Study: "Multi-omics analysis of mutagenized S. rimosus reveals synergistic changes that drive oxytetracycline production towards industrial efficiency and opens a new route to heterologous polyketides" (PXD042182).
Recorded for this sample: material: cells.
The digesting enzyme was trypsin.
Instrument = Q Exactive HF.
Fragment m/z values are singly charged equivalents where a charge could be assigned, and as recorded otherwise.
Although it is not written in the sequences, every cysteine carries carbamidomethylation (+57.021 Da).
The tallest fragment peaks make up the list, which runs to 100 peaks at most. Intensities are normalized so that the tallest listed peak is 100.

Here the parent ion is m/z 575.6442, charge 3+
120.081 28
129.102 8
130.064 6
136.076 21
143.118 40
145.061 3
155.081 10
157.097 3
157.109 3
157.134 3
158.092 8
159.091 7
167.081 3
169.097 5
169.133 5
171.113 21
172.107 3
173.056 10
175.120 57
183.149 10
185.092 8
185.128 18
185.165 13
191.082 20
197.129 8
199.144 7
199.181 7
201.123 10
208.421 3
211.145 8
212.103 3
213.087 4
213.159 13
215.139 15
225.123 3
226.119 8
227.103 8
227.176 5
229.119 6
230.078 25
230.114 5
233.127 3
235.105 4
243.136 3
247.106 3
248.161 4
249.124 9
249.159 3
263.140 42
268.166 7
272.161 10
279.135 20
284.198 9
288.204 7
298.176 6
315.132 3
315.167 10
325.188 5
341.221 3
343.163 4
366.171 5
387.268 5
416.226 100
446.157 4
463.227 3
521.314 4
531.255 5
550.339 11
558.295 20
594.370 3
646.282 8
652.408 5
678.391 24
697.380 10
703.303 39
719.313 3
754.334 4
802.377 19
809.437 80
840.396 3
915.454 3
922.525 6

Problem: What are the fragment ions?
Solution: 143.118 (a(2)) | 157.109 (y(1)-18) | 158.092 (y(1)-17) | 171.113 (b(2)) | 175.120 (y(1)) | 268.166 (PGL internal) | 272.161 (b(3)) | 315.132 (y(6)-17^2+) | 325.188 (PGLG internal) | 416.226 (y(4)) | 521.314 (b(6)-18) | 531.255 (y(5)) | 646.282 (y(6)) | 703.303 (y(7)) | 802.377 (y(8)) | 915.454 (y(9))

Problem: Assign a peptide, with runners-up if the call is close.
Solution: GITPGLGTLLVGDDPGSR, probability 0.99

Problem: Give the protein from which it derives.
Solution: Bifunctional protein FolD (folD, A0ABY3YZT5), residues 30 to 47.

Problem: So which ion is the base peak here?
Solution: Ion: y(4). m/z: 416.226. Corresponds to the last 4 residues (PGSR), charge 1+.

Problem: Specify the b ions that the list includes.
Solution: b2 and b3.

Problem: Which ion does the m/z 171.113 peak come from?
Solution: You are looking at b(2) at m/z 171.113, which corresponds to the first 2 residues (GI), charge 1+.